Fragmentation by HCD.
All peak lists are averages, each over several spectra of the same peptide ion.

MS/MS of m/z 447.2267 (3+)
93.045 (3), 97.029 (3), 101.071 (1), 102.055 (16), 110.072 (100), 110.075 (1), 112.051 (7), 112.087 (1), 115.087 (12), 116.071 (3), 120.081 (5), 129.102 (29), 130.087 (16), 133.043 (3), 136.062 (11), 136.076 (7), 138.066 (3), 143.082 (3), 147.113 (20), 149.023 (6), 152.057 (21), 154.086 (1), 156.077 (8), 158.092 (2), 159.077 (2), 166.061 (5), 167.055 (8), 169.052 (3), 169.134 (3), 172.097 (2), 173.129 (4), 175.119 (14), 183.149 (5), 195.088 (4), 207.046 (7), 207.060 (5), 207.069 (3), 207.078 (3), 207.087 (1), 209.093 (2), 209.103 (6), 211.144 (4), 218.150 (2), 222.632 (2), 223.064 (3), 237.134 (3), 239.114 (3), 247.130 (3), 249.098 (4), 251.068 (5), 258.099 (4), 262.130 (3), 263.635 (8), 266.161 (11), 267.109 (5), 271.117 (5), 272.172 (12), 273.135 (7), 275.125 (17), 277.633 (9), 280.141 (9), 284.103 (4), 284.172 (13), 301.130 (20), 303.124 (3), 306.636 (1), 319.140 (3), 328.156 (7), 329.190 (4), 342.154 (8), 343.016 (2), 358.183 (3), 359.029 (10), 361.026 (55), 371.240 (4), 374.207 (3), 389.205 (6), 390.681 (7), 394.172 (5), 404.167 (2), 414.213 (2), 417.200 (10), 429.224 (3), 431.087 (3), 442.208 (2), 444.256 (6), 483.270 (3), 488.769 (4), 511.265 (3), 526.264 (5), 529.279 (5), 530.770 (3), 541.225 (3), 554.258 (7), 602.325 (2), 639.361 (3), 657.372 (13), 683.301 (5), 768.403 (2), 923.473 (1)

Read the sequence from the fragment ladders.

The precursor is at m/z 447.2267, its charge is 3+, and its neutral mass is 1338.658 Da.

Beginning at water plus a proton (19.018), read the y ions from the C-terminus:
y1 147.113: +128.095 = K
y2 284.172: +137.059 = H
y(n) 657.372: +373.200 = a stretch of undetermined residues
y(n) 923.473: +266.101 = tentatively E + H, order unknown
Intact peptide (MH+) less the final y ion: 416.19 = a stretch of undetermined residues

With a proton (1.007) as the starting point, the b ladder from the N-terminus reads:
b2 143.082: +142.075 = possibly A + A
b3 280.141: +137.059 = H
b4 417.200: +137.059 = H
b5 554.258: +137.058 = H
b6 683.301: +129.043 = E

Partial sequence: <gap 142.075>HHHE<gap 373.200>HK.

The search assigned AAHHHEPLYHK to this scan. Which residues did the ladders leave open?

AA accounts for the 142.075 gap (calc. 142.074).
PLY accounts for the 373.200 gap (calc. 373.200).
Peptide mass: 1338.658 Da (calculated).

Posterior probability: 99%
Explained peaks: 147.113 y1; 284.172 y2; 657.372 y5; 329.190 y5++; 923.473 y7; 530.770 y8++; 143.082 b2; 280.141 b3; 417.200 b4; 209.103 b4++; 554.258 b5; 277.633 b5++; 683.301 b6; 342.154 b6++; 390.681 b7++; 129.102 y1-H2O; 130.087 y1-NH3; 266.161 y2-H2O; 429.224 y3-H2O; 768.403 y6-H2O; 262.130 b3-H2O; 115.087 a2; 389.205 a4; 526.264 a5; 374.207 int. PLY; 404.167 int. HHE; 414.213 int. LYH; 511.265 int. PLYH; 541.225 int. HHHE; 102.055 Imm-E; 110.072 Imm-H; 136.076 Imm-Y